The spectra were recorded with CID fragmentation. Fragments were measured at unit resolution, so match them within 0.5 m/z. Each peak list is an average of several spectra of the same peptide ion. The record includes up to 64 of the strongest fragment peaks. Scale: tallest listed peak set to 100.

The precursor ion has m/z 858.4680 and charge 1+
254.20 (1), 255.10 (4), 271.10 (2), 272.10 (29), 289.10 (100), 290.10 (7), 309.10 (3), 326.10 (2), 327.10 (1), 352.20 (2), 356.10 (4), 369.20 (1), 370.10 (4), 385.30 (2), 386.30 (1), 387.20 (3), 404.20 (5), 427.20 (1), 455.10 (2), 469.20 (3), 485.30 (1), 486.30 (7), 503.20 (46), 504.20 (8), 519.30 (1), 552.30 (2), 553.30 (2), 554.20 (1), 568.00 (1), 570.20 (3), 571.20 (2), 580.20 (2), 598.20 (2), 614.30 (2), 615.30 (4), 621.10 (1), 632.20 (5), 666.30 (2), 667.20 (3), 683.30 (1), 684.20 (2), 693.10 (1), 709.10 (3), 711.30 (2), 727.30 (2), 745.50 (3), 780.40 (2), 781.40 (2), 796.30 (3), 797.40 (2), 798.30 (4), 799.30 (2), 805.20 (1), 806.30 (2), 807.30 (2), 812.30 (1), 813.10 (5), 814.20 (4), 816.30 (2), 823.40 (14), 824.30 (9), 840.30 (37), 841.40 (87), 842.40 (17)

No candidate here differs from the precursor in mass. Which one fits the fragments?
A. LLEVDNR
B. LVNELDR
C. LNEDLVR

A
Tally of matched b and y ions: 9 for A, 4 for B and 3 for C.

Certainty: almost certain, 99%
Matched peaks:
mz,ion
272.10,y2-17
289.10,y2
503.20,y4
504.20,y4 13C
840.30,precursor-18
841.40,precursor-17